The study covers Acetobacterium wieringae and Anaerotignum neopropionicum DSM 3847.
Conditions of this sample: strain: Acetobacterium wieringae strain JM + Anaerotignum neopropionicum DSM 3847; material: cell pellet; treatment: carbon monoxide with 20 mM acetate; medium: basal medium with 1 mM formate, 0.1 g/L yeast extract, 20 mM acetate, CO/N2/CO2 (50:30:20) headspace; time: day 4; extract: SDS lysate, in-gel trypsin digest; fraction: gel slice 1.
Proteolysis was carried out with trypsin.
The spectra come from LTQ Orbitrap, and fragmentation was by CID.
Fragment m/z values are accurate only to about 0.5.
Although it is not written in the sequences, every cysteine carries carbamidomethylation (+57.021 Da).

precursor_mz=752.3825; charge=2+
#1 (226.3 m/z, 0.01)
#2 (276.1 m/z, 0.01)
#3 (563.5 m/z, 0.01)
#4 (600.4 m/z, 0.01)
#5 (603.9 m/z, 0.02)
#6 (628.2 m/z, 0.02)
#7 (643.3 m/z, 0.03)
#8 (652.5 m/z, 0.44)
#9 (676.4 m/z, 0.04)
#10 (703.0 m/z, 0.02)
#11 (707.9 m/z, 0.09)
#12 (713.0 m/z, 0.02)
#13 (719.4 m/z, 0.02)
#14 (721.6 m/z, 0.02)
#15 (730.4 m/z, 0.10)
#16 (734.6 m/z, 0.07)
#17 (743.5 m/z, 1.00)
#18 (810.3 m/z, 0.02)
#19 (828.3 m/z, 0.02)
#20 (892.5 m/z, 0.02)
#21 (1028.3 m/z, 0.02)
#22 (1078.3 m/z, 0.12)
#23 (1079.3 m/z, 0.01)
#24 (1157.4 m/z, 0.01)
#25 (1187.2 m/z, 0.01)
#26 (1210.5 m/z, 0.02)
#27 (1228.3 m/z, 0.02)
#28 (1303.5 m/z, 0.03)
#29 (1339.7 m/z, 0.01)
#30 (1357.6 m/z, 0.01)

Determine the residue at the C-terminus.
K = lysine.

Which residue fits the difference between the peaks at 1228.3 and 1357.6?
Gap of 129.3 observed, consistent with residue mass 129.0 for glutamate (E).

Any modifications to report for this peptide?
None to report.

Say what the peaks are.
276.1 -> y2 +EK, 676.4 -> y6, 892.5 -> y8 +TD, 1078.3 -> y10 +GE, 1303.5 -> y12 +PK, 652.5 -> y12 2+, 703.0 -> y13 2+ +T, 828.3 -> b8, 1028.3 -> b10 +LS, 1228.3 -> b12 +AE, 1357.6 -> b13 +E, 643.3 -> y12-H2O 2+, 810.3 -> b8-H2O, 1210.5 -> b12-H2O, 743.5 -> p-H2O 2+, 1079.3 -> y10 13C

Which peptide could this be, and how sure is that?
VTPKGETDLSAEEK
Confidence in the match: 99%

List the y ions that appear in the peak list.
y2, y6, y8, y10, y12 and y13.

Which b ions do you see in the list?
b8, b10, b12 and b13.

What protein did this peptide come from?
DNA-directed RNA polymerase subunit beta (rpoB, A0A1F2PEM3, Acetobacterium wieringae), residues 863 to 876.

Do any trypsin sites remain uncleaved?
The peptide has 1, after K4.